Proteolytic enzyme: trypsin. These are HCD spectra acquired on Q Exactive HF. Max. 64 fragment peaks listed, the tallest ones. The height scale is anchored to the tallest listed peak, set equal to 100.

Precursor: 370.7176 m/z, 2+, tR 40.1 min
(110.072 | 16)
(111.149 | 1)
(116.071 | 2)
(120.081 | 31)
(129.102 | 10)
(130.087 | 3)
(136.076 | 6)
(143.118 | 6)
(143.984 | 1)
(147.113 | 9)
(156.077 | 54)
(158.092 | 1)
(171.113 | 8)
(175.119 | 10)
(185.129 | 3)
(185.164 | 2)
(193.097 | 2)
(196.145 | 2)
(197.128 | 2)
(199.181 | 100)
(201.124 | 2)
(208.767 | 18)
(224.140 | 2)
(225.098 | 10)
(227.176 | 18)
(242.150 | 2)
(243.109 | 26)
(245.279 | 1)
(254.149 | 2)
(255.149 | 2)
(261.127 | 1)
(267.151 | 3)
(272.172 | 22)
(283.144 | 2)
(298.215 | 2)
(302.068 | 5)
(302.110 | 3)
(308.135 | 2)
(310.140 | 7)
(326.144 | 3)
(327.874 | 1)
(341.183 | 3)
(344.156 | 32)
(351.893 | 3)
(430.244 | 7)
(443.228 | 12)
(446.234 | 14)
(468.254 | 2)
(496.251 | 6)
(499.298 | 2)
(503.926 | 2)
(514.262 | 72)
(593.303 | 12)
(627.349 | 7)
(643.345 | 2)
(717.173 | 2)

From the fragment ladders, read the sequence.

The precursor appears at m/z 370.7176 with charge 2+; its neutral mass is 739.421 Da.

y-ion series, C-terminus onward, starting at 19.018 (water plus a proton):
y1 156.077: +137.059 = H
y2 243.109: +87.032 = S
y3 344.156: +101.047 = T
y4 443.228: +99.072 = V
y5 514.262: +71.034 = A
y6 627.349: +113.087 = L/I
Intact peptide (MH+) less the final y ion: 113.08 = L/I

With a proton (1.007) as the starting point, the b ladder from the N-terminus reads:
b2 227.176: +226.169 = a gap consistent with L/I + L/I
b3 298.215: +71.039 = A

Peptide matched to the spectrum: LIAVTSH, computed mass 739.423 Da. The mass differences alone cannot distinguish L from I.

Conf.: high
Peak identities: imm. H 110.072, int. AV-CO 143.118, y(1)+ 156.077, int. AV 171.113, int. IA 185.129, a(2)+ 199.181, int. VT 201.124, y(2)-H2O+ 225.098, b(2)+ 227.176, y(2)+ 243.109, b(3)+ 298.215, y(3)-H2O+ 326.144, y(3)+ 344.156, y(4)+ 443.228, y(5)-H2O+ 496.251, y(5)+ 514.262, y(6)+ 627.349